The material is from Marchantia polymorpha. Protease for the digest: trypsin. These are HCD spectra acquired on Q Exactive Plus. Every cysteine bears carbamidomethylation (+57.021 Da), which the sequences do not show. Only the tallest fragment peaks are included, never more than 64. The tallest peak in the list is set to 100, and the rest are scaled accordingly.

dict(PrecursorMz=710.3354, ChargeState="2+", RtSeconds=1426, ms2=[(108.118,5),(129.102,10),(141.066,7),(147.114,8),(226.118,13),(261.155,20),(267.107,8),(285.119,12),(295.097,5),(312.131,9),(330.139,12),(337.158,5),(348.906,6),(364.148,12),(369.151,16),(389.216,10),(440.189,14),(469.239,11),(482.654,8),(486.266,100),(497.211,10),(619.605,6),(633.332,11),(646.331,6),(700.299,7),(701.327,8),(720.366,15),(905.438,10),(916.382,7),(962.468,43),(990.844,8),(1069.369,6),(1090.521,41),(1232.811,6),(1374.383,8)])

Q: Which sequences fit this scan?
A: SGGGAGAGGQSFPQNK
Confidence: confident, 99%

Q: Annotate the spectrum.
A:
* 129.10 = y1-H2O
* 147.11 = y1
* 226.12 = int(PQ)
* 261.16 = y2
* 312.13 = b5-H2O
* 330.14 = b5
* 369.15 = b6-H2O
* 389.22 = y3
* 440.19 = b7-H2O
* 469.24 = y4-NH3
* 486.27 = y4
* 497.21 = b8-H2O
* 633.33 = y5
* 700.30 = b10
* 701.33 = p-H2O 2+
* 720.37 = y6
* 905.44 = y8
* 916.38 = b12-H2O
* 962.47 = y9
* 1090.52 = y11

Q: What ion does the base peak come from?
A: m/z 486.266 is labelled y4, which refers to the last 4 residues (PQNK), charge 1+.